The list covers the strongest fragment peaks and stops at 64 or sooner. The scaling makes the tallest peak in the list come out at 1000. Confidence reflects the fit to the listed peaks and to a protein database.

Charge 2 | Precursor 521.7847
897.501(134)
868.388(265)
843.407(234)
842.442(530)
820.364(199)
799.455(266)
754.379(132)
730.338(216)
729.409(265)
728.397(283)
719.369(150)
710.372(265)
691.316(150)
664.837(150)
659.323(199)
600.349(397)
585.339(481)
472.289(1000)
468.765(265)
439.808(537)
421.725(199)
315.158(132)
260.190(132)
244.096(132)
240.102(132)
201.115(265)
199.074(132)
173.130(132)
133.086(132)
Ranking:
- SLNQQPSLR (prob. 0.99)
Theoretical neutral mass: 1041.5567 Da
Bond coverage: 4 of 8
Source protein: CUB domain-containing protein (D915_003906, A0A4E0RZV1)
Position in protein: 245-253
Organism: Fasciola hepatica
Precursor neutral mass: 1041.555 Da
Residues whose order the peaks leave open: S1-L2, P6-R9
Matched peaks: y4 (472.29), y5 (600.35), y6 (728.40), y7 (842.44), y7++ (421.73), a2 (173.13)

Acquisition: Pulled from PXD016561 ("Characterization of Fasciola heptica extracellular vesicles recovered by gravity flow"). This one is from Fasciola hepatica. The study characterises the protein cargo of extracellular vesicles released in vitro by adult Fasciola hepatica and isolated by a gravity flow dialysis method, comparing it with vesicles from differential centrifugation, and tests their immunomodulatory effects on murine dendritic cells. The deposited data are a shotgun proteomics identification of the gravity-flow vesicles. Experimental condition: material: extracellular vesicles from excretory-secretory products; time: adult stage, 5 h culture; extract: gravity flow dialysis isolation. The digesting enzyme was trypsin.